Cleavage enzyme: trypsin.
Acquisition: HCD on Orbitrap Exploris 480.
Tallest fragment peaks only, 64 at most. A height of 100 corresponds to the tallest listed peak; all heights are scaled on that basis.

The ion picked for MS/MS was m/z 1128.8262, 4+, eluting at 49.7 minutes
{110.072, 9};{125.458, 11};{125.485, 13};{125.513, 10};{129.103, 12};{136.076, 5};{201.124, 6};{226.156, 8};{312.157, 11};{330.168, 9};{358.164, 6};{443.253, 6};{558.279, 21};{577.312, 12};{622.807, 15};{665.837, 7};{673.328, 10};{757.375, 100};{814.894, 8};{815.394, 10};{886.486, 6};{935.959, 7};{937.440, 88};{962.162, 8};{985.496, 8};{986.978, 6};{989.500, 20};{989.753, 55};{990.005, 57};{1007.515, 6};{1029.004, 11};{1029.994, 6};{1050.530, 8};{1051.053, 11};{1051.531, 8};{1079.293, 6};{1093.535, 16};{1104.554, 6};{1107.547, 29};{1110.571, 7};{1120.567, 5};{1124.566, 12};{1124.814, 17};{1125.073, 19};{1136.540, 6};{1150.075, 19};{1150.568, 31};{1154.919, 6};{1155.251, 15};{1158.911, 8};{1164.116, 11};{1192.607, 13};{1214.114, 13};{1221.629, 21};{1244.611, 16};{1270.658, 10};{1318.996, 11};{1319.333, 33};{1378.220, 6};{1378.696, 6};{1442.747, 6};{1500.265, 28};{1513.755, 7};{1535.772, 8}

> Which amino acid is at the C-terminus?
The residue is arginine (R).

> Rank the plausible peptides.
{"VTELDPKQQAGYLADEDVLKIESVLEDPATHGIPSWMFNR": "high"}

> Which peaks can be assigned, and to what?
937.44 → y7+
1050.53 → y8+
1107.55 → y9+
1244.61 → y10+
622.81 → y10++
673.33 → y11++
1513.76 → y13+
757.38 → y13++
814.89 → y14++
935.96 → y16++
985.50 → y17++
1029.00 → y18++
1093.54 → y19++
1150.08 → y20++
1214.11 → y21++
1270.66 → y22++
1319.00 → y35+++
201.12 → b2+
330.17 → b3+
443.25 → b4+
558.28 → b5+
1110.57 → b10+
665.84 → b12++
986.98 → b18++
1164.12 → b21++
1378.22 → b25++
1442.75 → b26++
962.16 → b26+++
1500.27 → b27++
1154.92 → b32+++
1192.61 → b33+++
312.16 → b3-H2O+
1150.57 → b11-NH3+
1124.57 → parent-NH3++++
226.16 → int PK
358.16 → int ELD
577.31 → int PATHGI
110.07 → imm. H
136.08 → imm. Y
815.39 → y14++ M+1
1051.53 → y8+ M+1
1124.81 → parent-NH3++++ M+1
1125.07 → parent-NH3++++ M+2
1155.25 → b32+++ M+1
1319.33 → y35+++ M+1

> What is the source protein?
Small ribosomal subunit protein uS13 (rps13, Q6LXN1, Methanococcus maripaludis), residues 44 to 83.

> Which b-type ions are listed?
b2, b3, b4, b5, b10, b12, b18, b21, b25, b26, b27, b32 and b33.